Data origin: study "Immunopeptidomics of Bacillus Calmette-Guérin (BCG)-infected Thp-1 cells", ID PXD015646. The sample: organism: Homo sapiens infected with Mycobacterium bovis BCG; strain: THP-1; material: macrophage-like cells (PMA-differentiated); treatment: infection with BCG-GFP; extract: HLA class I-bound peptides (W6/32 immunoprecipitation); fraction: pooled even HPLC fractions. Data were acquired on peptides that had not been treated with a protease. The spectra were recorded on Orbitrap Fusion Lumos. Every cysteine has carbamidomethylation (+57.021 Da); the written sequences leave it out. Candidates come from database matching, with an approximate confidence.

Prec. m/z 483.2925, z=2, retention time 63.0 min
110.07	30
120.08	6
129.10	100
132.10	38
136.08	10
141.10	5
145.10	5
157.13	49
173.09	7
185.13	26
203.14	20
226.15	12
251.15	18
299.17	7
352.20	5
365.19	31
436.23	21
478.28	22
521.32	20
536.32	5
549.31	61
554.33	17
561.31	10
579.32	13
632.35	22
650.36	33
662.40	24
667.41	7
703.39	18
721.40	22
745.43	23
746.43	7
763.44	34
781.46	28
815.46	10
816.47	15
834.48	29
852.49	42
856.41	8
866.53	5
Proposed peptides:
#1 LANLHITAL (near certain)
Formula: C44H76N12O12; Calculated monoisotopic mass: 964.5706 Da; Error: -0.1 ppm; Share of listed intensity explained: 68%; Bonds covered: 8 of 8; Protein: Dual specificity protein phosphatase 5 (DUSP5, Q16690); Position in protein: 200-208; Observed mass: 964.570 Da
Fragment matches: {"549.31": "b5", "157.13": "a2", "852.49": "y8", "132.10": "y1", "763.44": "b7", "365.19": "NLH internal", "110.07": "Imm-H", "834.48": "b8", "781.46": "y7", "185.13": "b2", "662.40": "b6", "745.43": "b7-18", "478.28": "NLHI internal", "436.23": "ANLH internal", "203.14": "y2", "521.32": "a5", "251.15": "LH internal", "554.33": "y5", "816.47": "b8-18", "173.09": "TA internal", "299.17": "b3", "667.41": "y6", "536.32": "y5-18", "352.20": "HIT internal", "145.10": "TA-28 internal"}